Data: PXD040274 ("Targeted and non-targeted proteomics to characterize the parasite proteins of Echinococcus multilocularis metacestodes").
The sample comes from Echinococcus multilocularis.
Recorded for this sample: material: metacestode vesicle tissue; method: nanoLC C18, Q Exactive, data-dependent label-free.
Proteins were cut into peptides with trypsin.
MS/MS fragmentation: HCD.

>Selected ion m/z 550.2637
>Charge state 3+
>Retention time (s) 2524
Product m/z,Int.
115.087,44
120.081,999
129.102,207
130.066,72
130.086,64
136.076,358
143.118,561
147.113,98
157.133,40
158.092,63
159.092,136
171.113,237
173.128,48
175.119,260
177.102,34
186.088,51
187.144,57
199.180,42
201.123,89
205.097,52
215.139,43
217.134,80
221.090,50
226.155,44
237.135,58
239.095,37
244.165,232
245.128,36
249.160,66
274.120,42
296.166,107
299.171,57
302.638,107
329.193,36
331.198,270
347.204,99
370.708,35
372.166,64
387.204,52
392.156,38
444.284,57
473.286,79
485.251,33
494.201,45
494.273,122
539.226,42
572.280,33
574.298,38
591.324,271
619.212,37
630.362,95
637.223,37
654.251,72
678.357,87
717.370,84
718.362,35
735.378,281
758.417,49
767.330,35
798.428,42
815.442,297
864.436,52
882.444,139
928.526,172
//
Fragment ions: [(175.119, "y1"), (347.204, "y3"), (494.273, "y4"), (591.324, "y5"), (296.166, "y5^2"), (678.357, "y6"), (735.378, "y7"), (882.444, "y8"), (221.090, "b2"), (392.156, "b4"), (539.226, "b5"), (654.251, "b6"), (767.330, "b7"), (158.092, "y1-17"), (329.193, "y3-18"), (574.298, "y5-17"), (717.370, "y7-18"), (864.436, "y8-18"), (637.223, "b6-17"), (177.102, "int. FG-28"), (205.097, "int. FG"), (217.134, "int. PF-28"), (245.128, "int. PF"), (120.081, "imm(F)"), (136.076, "imm(Y)")]
Likeliest peptide: YGGNFDIFGSPFTAR
How sure: 0.99
PTMs: none | Chemical formula: C77H105N19O22 | Monoisotopic mass: 1647.7682 Da | Matched intensity: 48% | Protein: Filamin (EmuJ_000859700, A0A068YFL8) | Taxon: Echinococcus multilocularis | Measured neutral mass: 1647.769 Da